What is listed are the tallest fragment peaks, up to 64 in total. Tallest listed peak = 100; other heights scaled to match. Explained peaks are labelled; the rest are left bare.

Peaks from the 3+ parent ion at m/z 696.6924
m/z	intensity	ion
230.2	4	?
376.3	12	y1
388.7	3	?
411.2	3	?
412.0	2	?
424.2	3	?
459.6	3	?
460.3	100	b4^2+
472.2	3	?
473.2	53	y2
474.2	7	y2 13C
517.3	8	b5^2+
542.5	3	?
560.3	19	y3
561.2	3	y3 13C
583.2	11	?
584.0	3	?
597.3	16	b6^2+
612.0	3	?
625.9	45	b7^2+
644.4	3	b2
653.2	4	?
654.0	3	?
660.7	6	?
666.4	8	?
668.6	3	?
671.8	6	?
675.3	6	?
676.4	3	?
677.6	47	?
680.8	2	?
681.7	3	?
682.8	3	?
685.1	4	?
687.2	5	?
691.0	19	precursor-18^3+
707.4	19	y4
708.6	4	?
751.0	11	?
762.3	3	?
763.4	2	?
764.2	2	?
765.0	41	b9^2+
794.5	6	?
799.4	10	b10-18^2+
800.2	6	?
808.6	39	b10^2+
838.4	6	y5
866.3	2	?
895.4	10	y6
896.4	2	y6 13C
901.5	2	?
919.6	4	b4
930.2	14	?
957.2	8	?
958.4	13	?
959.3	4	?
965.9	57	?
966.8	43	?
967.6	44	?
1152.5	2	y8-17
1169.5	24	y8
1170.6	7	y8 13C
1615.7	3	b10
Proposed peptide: (tmt)-GK(tmt)C(cam)DNC(cam)GMFSPK(tmt) (confidence 0.99)
Mods: a TMT 6/10/11-plex tag on the N-terminus, a TMT 6/10/11-plex tag on K2, carbamidomethylation on C3, carbamidomethylation on C6 and a TMT 6/10/11-plex tag on K12
Elemental formula: C80[13C]12H149N20[15N]3O25S3
Theoretical neutral mass: 2087.0571 Da
Error: -0.8 ppm
Bonds covered: 9 of 11
Organism: Saccharomyces cerevisiae

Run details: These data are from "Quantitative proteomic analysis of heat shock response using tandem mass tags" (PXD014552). Origin (species): Saccharomyces cerevisiae. The sample: run type: fraction series; method: TMT 2-plex, multinotch SPS-MS3, Orbitrap Fusion; fraction: super-fraction 11. Fragment m/z values are accurate only to about 0.5.